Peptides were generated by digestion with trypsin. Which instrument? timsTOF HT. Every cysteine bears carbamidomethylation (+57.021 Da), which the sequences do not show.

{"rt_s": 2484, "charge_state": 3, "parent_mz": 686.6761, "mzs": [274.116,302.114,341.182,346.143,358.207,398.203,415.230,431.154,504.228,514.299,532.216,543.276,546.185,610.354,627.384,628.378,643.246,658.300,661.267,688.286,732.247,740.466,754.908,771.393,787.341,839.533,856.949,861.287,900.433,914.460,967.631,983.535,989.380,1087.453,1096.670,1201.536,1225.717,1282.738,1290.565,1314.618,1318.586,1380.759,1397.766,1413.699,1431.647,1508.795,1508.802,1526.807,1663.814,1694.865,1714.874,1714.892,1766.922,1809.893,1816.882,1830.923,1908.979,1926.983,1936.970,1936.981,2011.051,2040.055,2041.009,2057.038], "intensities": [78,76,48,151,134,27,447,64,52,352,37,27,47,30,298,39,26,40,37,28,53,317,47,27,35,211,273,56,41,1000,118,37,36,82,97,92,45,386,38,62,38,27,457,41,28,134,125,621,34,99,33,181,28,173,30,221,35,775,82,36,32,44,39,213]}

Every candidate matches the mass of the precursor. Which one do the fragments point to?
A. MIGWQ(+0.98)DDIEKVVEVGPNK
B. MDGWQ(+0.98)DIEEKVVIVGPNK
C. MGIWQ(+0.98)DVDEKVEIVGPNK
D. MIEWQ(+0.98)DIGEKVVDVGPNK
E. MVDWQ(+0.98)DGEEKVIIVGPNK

Answer: E
Matched b and y ion counts: 4 for A, 6 for B, 6 for C, 4 for D and 18 for E.

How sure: almost certain, 99%
Fragment matches: {"358.207": "y3", "415.230": "y4", "514.299": "y5", "627.384": "y6", "740.466": "y7", "839.533": "y8", "967.631": "y9", "1096.670": "y10", "1225.717": "y11", "1282.738": "y12", "1397.766": "y13", "1526.807": "y14", "856.949": "y15(2+)", "914.460": "y16(2+)", "1926.983": "y17", "346.143": "b3", "661.267": "b5", "1431.647": "b12", "341.182": "y3-17", "398.203": "y4-17", "610.354": "y6-17", "1508.795": "y14-18", "754.908": "y14-18(2+)", "1694.865": "y15-18", "1809.893": "y16-18", "1908.979": "y17-18", "274.116": "internal-DW-28", "302.114": "internal-DW", "431.154": "internal-DWQ(+0.98)", "546.185": "internal-DWQ(+0.98)D"}